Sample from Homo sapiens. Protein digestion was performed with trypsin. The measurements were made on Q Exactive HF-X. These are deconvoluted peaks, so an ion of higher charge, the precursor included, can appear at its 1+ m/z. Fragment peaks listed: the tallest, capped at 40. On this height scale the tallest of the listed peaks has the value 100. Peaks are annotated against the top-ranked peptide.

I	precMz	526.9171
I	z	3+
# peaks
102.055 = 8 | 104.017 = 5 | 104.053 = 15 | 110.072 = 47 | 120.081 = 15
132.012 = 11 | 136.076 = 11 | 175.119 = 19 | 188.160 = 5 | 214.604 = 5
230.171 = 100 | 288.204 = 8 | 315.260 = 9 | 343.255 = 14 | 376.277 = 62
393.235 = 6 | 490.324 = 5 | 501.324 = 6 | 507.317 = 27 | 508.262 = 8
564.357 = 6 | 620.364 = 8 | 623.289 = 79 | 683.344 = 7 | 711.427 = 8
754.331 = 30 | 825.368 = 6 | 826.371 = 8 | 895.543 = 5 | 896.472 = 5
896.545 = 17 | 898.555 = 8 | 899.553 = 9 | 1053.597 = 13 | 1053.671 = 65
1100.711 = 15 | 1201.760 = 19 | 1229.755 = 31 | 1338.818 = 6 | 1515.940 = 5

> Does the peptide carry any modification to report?
Yes, it carries a TMT 6/10/11-plex tag on the N-terminus, carbamidomethylation on C7, oxidation on M8 and a TMT 6/10/11-plex tag on K9.

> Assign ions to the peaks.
[(230.171, "cleaved tag"), (623.289, "b3"), (376.277, "y1"), (754.331, "b4"), (104.053, "immonium M"), (136.076, "immonium Y"), (508.262, "b2"), (683.344, "y3"), (393.235, "b1"), (825.368, "b5")]

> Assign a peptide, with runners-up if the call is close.
(tmt)-YDDMAAC(cam)M(ox)K(tmt)
Conf.: 0.99

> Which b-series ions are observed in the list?
b1, b2, b3, b4 and b5.

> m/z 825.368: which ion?
Assignment for m/z 825.368: b5, i.e. the first 5 residues (YDDMA), charge 1+.

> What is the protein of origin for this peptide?
14-3-3 protein zeta/delta (YWHAZ, P63104), residues 19 to 27.

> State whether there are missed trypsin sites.
The peptide contains none.